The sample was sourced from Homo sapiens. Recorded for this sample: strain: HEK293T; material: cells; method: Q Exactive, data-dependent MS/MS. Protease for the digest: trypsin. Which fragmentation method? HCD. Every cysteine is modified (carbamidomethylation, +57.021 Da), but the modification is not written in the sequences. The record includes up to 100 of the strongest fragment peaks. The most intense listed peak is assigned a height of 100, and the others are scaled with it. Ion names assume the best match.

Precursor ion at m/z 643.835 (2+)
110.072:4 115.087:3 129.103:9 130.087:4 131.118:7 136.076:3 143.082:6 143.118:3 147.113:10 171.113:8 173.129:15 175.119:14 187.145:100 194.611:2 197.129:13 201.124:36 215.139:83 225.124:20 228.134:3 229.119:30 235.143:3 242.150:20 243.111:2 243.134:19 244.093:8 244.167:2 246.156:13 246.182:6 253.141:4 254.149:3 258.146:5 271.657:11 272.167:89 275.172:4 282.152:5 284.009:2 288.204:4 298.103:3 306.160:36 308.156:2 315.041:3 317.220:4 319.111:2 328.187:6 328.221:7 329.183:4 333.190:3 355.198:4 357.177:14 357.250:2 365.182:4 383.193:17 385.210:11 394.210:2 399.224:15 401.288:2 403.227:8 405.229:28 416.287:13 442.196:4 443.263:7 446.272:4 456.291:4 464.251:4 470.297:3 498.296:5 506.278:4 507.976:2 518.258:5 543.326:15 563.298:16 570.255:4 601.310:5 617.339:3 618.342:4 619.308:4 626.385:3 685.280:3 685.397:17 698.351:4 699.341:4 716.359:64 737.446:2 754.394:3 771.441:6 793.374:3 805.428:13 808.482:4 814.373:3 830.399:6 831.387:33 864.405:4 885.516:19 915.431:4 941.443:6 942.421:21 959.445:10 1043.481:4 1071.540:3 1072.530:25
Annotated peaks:
ion	m/z
y1	147.11
y2	275.17
y3	403.23
y4	518.26
y5	619.31
y6	716.36
y7	831.39
y8	959.45
y9	1072.53
b2	215.14
b3	328.22
y1-18	129.10
y1-17	130.09
y2-17	258.15
y6-18	698.35
y8-18	941.44
y8-17	942.42
b2-18	197.13
a2	187.15
internal-IQN(deam)	357.18
internal-QN(deam)PT	442.20
internal-PTDQQ	570.26
Peptide: TIIQN(deam)PTDQQK [98%]
Mods: deamidation on N5; Molecular formula: C54H91N15O21; Cleavages seen: 9 of 10; From protein: Proliferation-associated protein 2G4 (PA2G4, Q9UQ80); Residues: 200-210; Taxon: Homo sapiens; Observed mass: 1285.655 Da